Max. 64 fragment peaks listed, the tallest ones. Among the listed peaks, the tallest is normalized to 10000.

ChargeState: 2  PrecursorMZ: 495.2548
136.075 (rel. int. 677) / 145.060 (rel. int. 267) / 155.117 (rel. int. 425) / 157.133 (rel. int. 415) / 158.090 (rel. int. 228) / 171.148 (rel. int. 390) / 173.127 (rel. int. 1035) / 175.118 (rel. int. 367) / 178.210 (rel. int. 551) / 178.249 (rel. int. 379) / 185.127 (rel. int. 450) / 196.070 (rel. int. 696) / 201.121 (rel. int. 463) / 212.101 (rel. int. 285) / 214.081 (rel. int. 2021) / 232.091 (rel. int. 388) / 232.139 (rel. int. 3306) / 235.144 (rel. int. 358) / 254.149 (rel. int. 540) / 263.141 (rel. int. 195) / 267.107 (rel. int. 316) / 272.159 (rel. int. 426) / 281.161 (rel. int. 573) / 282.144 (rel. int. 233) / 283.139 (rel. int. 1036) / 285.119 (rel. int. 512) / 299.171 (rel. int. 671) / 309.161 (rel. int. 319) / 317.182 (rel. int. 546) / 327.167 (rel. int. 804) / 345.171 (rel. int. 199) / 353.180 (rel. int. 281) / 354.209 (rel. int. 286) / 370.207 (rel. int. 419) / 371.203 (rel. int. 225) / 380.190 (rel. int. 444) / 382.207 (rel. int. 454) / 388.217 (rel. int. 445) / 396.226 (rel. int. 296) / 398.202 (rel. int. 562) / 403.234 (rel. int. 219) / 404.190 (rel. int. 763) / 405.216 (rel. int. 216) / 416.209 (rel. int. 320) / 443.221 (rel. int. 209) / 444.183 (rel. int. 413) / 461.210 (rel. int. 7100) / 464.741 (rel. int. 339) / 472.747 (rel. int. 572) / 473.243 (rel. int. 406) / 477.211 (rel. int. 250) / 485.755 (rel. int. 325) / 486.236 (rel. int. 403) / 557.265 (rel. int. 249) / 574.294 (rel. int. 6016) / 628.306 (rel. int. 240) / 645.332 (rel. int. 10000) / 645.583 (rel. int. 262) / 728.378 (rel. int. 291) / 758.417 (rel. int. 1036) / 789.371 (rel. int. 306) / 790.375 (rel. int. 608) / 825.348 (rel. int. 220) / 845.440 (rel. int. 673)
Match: GSSIALGGDGR
Estimated confidence: firm, 99%
Mods: none
Molecular formula: C39H68N14O16
Monoisotopic mass: 988.4938 Da
Precursor error: +1.3 ppm
Share of listed intensity explained: 75%
Cleavages seen: 8 of 10
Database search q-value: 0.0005
From protein: Uncharacterized protein (I4F81_012622, A0ACC3CJL4)
Residues whose order the peaks leave open: G1-S2, G8-D9
Labelled peaks:
645.332: y7
461.210: y5
574.294: y6
232.139: y2
214.081: b3-H2O
758.417: y8
173.127: internal-SI-CO
327.167: b4-H2O
404.190: y4
845.440: y9
299.171: internal-ALGG
398.202: b5-H2O
317.182: a4
254.149: internal-SIA-H2O
201.121: internal-SI
185.127: internal-IA
388.217: a5
272.159: internal-SIA
157.133: internal-IA-CO
444.183: y5-NH3
232.091: b3
175.118: y1
416.209: b5
145.060: b2
557.265: y6-NH3
628.306: y7-NH3
158.090: y1-NH3
371.203: y8-NH3++
345.171: b4

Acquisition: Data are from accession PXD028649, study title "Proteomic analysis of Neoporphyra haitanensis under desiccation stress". Taxon: Pyropia haitanensis. The protein sample was treated with trypsin for digestion. Tandem mass spectra were obtained on Orbitrap Fusion Lumos by means of HCD fragmentation.